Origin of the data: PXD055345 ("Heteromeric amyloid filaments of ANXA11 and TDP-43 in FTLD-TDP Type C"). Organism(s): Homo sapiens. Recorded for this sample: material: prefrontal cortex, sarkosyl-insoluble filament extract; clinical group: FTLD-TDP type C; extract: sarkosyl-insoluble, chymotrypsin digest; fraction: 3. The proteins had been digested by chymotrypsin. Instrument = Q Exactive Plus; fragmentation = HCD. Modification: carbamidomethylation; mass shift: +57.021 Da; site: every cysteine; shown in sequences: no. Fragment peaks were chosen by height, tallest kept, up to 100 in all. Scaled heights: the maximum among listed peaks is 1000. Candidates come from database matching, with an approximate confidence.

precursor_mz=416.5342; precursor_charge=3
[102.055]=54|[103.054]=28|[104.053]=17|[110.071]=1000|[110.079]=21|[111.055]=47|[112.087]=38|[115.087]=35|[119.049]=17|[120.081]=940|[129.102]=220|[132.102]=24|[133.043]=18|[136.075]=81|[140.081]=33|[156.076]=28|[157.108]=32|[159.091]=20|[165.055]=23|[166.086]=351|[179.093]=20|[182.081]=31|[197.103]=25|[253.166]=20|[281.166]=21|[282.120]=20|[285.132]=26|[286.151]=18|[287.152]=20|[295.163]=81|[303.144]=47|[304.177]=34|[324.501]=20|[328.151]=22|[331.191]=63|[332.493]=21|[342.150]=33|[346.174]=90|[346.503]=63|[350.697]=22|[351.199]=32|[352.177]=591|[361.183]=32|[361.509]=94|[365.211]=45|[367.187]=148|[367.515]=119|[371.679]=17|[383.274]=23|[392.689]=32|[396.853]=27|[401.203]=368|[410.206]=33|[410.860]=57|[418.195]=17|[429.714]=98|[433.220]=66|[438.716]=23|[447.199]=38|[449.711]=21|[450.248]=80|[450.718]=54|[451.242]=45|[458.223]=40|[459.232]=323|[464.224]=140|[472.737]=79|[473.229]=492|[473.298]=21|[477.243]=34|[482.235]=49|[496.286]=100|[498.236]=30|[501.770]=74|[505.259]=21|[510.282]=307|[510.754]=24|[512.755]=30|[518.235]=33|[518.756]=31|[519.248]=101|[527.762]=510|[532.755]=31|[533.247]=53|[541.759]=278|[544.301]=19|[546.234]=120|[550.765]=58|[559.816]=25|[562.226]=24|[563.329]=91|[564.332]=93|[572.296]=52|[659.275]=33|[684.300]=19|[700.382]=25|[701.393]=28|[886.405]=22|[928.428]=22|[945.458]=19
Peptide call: RFERPDGSHF
Reliability: confident, 99%
Other candidates: nothing close
PTMs: none; Molecular formula: C55H78N18O16; Theoretical neutral mass: 1246.5843 Da; Error: -2.8 ppm; Explained intensity: 48%; Bonds covered: 8 of 9; From protein: Polymerase delta-interacting protein 2 (POLDIP2, Q9Y2S7); Species: Homo sapiens; Measured neutral mass: 1246.581 Da; Order not shown by the fragments: R1-F2
Peaks accounted for: immonium E = 102.06, immonium H = 110.07, immonium R-17 = 112.09, immonium F = 120.08, y1 = 166.09, int. GSH = 282.12, y2-18 = 285.13, int. ER = 286.15, b2-17 = 287.15, b4(2+) = 295.16, y2 = 303.14, b2 = 304.18, b6-17(2+) = 392.69, b6(2+) = 401.20, p-17(3+) = 410.86, b7(2+) = 429.71, b3 = 433.22, y4 = 447.20, b8-18(2+) = 464.22, b8(2+) = 473.23, b9-18(2+) = 532.76, b9-17(2+) = 533.25, b9(2+) = 541.76, y5 = 562.23, b4-17 = 572.30, y6 = 659.28, b8-17 = 928.43, b8 = 945.46